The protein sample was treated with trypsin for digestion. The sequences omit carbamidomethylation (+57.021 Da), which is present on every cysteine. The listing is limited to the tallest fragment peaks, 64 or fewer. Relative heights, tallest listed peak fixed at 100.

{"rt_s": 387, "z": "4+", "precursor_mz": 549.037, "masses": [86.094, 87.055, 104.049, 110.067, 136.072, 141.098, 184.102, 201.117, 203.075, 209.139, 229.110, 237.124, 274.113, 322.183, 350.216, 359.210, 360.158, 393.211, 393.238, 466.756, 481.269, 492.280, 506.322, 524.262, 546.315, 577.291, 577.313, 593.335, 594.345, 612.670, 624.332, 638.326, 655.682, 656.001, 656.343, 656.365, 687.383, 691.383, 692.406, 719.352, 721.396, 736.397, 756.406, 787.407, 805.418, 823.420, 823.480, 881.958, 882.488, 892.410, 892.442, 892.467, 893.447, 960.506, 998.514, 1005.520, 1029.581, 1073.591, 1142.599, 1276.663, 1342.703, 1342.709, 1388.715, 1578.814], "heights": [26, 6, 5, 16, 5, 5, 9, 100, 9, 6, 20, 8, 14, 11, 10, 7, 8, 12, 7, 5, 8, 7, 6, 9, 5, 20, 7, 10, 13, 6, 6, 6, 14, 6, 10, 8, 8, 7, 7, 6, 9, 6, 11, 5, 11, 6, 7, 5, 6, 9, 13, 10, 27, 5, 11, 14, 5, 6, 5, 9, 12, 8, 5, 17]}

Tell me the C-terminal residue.
It is lysine (K).

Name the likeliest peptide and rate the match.
DIMAAIHVLSHISDIGSNTAK
Reliability: 0.99

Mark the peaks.
  86.094 Imm-L/I
  577.291 y6
  1578.814 y15
  1005.520 y10
  655.682 y19+++
  892.442 y9
  1342.703 y13
  805.418 y8
  721.396 y14++
  481.269 y14+++
  360.158 b3
  87.055 Imm-N
  787.407 y8-H2O
  1142.599 y11
  1388.715 b13

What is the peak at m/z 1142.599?
Peak at m/z 1142.599, assigned y11: the last 11 residues (HISDIGSNTAK), charge 1+.

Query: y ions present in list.
y6, y8, y9, y10, y11, y13, y14, y15 and y19.